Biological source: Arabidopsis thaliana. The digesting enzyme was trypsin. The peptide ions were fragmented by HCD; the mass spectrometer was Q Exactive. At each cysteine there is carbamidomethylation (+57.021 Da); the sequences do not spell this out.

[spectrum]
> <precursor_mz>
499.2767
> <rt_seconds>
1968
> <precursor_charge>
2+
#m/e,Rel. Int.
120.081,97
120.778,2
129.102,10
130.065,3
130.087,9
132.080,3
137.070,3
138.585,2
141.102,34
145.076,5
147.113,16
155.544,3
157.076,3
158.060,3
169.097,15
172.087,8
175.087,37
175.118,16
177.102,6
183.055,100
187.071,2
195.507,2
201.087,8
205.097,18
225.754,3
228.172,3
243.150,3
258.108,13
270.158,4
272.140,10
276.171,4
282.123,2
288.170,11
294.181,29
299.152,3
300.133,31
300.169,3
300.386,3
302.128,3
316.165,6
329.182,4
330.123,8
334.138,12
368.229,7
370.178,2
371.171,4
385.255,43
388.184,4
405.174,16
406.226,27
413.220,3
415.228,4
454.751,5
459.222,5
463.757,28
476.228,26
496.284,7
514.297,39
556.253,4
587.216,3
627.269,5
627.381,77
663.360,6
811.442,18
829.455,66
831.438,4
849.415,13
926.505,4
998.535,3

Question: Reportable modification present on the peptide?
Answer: Yes, report oxidation on W3.

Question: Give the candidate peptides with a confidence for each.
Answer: APW(ox)LEPLR, probability 90%

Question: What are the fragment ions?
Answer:
175.118 → y1
385.255 → y3
514.297 → y4
627.381 → y5
829.455 → y6
415.228 → y6(2+)
926.505 → y7
463.757 → y7(2+)
169.097 → b2
371.171 → b3
368.229 → y3-NH3
496.284 → y4-H2O
811.442 → y6-H2O
406.226 → y6-H2O(2+)
454.751 → y7-H2O(2+)
141.102 → a2
272.140 → PW(ox)-CO internal
288.170 → W(ox)L-CO internal
300.133 → PW(ox) internal
316.165 → W(ox)L internal
413.220 → PW(ox)L internal

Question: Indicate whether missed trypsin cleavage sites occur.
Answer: None present.

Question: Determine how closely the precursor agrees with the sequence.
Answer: Error in ppm: -0.4 (calculated m/z 499.2769).